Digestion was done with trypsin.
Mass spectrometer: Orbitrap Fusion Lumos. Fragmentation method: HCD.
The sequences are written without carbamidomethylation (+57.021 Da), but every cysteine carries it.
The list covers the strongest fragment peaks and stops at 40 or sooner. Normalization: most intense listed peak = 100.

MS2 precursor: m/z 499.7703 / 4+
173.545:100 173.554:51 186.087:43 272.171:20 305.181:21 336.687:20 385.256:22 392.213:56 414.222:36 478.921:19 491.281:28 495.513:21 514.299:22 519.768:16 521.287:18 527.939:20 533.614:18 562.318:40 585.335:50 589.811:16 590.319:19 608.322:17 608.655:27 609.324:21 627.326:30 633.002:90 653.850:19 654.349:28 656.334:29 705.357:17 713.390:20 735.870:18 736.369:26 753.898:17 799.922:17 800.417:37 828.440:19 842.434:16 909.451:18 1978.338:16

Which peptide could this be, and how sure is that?
  VGQIKEYHTLHQAVSSAK (prob. 99%)

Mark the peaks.
633.002 -> y17³⁺, 392.213 -> y4, 186.087 -> GQ internal, 562.318 -> y6, 414.222 -> y8²⁺, 491.281 -> y5, 654.349 -> b11²⁺+i, 736.369 -> y13²⁺+i, 305.181 -> y3, 495.513 -> precursor-NH3⁴⁺, 336.687 -> y7-H2O²⁺, 653.850 -> b11²⁺, 478.921 -> b12³⁺, 533.614 -> y14³⁺, 521.287 -> y10²⁺, 735.870 -> y13²⁺, 799.922 -> y14²⁺, 589.811 -> y11²⁺, 519.768 -> b9-H2O²⁺

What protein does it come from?
E3 ubiquitin-protein ligase RNF213 (Rnf213, E9Q555), residues 1303 to 1320.